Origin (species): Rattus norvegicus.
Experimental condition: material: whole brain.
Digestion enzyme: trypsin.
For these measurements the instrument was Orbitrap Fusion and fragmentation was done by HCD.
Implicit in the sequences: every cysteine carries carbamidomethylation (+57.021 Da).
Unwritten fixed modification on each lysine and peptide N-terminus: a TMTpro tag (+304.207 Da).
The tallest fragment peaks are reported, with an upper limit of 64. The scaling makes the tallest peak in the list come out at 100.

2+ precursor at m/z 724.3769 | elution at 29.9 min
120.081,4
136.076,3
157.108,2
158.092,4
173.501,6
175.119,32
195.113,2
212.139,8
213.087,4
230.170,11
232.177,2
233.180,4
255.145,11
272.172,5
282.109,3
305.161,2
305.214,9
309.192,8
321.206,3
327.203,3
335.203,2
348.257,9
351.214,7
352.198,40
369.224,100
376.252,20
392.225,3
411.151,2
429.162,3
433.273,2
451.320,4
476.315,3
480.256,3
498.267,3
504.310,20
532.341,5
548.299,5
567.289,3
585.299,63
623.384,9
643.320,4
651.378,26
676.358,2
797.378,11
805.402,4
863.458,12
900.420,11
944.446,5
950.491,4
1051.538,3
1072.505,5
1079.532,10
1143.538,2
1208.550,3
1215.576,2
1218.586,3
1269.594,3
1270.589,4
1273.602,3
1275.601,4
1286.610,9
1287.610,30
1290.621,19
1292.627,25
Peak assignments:
175.119 y1 +R
272.172 y2 +P
369.224 y3 +P
498.267 y4 +E
585.299 y5 +S
797.378 y7 +PD
944.446 y8 +F
1072.505 y9 +Q
376.252 b1 +A
504.310 b2 +Q
651.378 b3 +F
863.458 b5 +PD
950.491 b6 +S
1079.532 b7 +E
157.108 y1-H2O
158.092 y1-NH3
255.145 y2-NH3
351.214 y3-H2O
352.198 y3-NH3
480.256 y4-H2O
567.289 y5-H2O
348.257 a1
476.315 a2
623.384 a3
1051.538 a7
195.113 internal PP
213.087 internal PD
429.162 internal PDSE
120.081 immonium F
305.214 cleaved tag
Sequences that fit:
#1 AQFPDSEPPR (prob. 99%)
PTMs: only the fixed ones
Explained intensity: 68%
Backbone bonds with an ion: 8 of 9
Source protein: Breakpoint cluster region protein (Bcr, F1LXF1)
Protein positions: 13-22
Taxon: Rattus norvegicus
Observed mass: 1446.739 Da
Order taken from the database: P4-D5